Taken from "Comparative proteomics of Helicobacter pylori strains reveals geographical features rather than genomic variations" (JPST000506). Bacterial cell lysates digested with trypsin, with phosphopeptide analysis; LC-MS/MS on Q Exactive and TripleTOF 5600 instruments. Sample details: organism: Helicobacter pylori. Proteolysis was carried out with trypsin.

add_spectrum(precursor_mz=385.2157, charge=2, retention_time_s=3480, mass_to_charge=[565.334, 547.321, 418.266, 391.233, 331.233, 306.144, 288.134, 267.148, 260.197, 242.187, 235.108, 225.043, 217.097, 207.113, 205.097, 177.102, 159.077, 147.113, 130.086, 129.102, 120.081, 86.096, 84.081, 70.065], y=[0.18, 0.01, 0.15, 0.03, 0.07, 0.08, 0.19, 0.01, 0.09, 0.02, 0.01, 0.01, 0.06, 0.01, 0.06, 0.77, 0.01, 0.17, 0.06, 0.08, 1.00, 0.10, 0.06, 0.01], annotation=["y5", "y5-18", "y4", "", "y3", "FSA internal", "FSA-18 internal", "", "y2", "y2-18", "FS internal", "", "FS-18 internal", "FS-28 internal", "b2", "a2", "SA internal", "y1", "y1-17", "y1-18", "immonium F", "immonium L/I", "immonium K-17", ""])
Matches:
  GFFSALK | 99%
Molecular formula: C38H56N8O9
Error: -0.2 ppm
Cleavages seen: 5 of 6
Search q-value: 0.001
Protein: Septum site-determining protein MinD (minD, O25098)
Protein's organism: Helicobacter pylori
Measured neutral mass: 768.417 Da
Order not shown by the fragments: G1-F2